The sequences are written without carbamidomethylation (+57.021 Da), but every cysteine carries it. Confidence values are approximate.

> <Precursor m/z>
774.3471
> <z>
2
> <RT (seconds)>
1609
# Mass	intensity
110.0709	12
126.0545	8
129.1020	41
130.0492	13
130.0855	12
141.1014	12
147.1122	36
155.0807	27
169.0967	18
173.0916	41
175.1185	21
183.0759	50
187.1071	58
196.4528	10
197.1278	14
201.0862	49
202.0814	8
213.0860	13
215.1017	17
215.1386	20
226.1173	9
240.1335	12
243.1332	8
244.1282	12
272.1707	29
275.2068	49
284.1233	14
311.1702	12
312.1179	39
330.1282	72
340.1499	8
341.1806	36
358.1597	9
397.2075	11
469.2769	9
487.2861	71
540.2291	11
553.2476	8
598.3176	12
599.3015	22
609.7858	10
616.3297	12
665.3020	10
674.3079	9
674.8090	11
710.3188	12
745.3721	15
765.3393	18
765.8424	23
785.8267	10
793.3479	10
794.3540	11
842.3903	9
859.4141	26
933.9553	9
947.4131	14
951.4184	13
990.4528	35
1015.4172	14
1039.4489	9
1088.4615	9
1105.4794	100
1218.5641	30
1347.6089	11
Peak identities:
y1+: 147.1122
y2+: 275.2068
y4+: 487.2861
y5+: 616.3297
y6+: 745.3721
y7+: 859.4141
y8+: 990.4528
y9+: 1105.4794
y9++: 553.2476
y10+: 1218.5641
y10++: 609.7858
y11+: 1347.6089
y11++: 674.3079
b2+: 201.0862
b3+: 330.1282
y1-H2O+: 129.1020
y1-NH3+: 130.0855
y4-H2O+: 469.2769
y5-H2O+: 598.3176
y5-NH3+: 599.3015
y7-NH3+: 842.3903
y9-NH3+: 1088.4615
y11-H2O++: 665.3020
b2-H2O+: 183.0759
b3-H2O+: 312.1179
b5-H2O+: 540.2291
a2+: 173.0916
p-H2O++: 765.3393
internal-PD: 213.0860
internal-EI-CO: 215.1386
internal-EI: 243.1332
internal-DK: 244.1282
internal-EID-H2O: 340.1499
internal-PDK: 341.1806
internal-EID: 358.1597
y11++ isotope: 674.8090
p-H2O++ isotope: 765.8424
Proposed sequence: EAEIDMNEEPDKK
Assignment confidence: 99%
Modifications: none; Monoisotopic mass: 1546.6821 Da; Intensity explained: 70%; Protein: Lissencephaly-1 homolog (PAFAH1B1, A0A671X8S4); Protein positions: 34-46; Organism: Sparus aurata; Measured neutral mass: 1546.680 Da; Order not shown by the fragments: E1-A2, P10-D11

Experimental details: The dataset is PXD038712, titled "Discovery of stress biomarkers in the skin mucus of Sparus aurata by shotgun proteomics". The origin of the sample is Sparus aurata. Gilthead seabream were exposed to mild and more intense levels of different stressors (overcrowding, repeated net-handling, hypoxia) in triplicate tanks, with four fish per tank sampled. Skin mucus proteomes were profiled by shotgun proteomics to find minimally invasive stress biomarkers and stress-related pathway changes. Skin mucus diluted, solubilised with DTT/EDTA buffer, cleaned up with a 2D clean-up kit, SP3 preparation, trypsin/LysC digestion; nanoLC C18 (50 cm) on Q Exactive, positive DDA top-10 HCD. Conditions of this sample: material: skin mucus; treatment: hypoxia. Proteins were proteolysed with trypsin. Note that the instrument was Q Exactive.